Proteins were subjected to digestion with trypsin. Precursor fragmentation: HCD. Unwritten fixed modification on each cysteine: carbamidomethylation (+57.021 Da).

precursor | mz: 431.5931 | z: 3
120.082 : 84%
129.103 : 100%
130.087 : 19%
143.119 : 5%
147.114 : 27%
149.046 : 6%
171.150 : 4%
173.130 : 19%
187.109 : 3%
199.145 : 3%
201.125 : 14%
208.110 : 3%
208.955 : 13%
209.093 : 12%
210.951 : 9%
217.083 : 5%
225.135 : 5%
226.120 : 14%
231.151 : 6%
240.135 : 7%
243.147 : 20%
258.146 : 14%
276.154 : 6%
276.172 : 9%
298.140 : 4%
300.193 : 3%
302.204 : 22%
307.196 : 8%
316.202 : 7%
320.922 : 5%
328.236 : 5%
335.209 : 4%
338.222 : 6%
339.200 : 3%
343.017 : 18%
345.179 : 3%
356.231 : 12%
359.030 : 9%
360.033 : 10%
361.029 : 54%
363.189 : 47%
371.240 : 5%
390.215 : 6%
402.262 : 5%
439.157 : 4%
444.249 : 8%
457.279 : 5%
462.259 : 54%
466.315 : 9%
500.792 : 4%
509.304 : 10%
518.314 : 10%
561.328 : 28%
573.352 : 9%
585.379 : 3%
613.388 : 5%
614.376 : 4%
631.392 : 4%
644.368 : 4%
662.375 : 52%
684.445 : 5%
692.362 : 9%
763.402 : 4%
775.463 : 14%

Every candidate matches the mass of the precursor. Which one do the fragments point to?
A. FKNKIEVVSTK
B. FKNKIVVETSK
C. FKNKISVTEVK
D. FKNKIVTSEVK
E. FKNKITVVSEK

E, FKNKITVVSEK.

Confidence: 0.99
Marked peaks: 120.082: imm F, 129.103: y1-H2O, 130.087: y1-NH3, 147.114: y1, 171.150: internal-VV-CO, 173.130: internal-TV-CO, 187.109: internal-VS, 199.145: internal-VV, 201.125: internal-TV, 217.083: internal-SE, 243.147: internal-KN, 258.146: y2-H2O, 276.154: y2, 276.172: b2, 300.193: internal-TVV, 307.196: b5-H2O++, 316.202: b5++, 345.179: y3-H2O, 356.231: internal-NKI, 363.189: y3, 371.240: internal-KNK, 390.215: b3, 444.249: y4-H2O, 457.279: b8-NH3++, 462.259: y4, 500.792: b9-NH3++, 518.314: b4, 561.328: y5, 573.352: y10++, 613.388: b5-H2O, 614.376: b5-NH3, 631.392: b5, 644.368: y6-H2O, 662.375: y6, 775.463: y7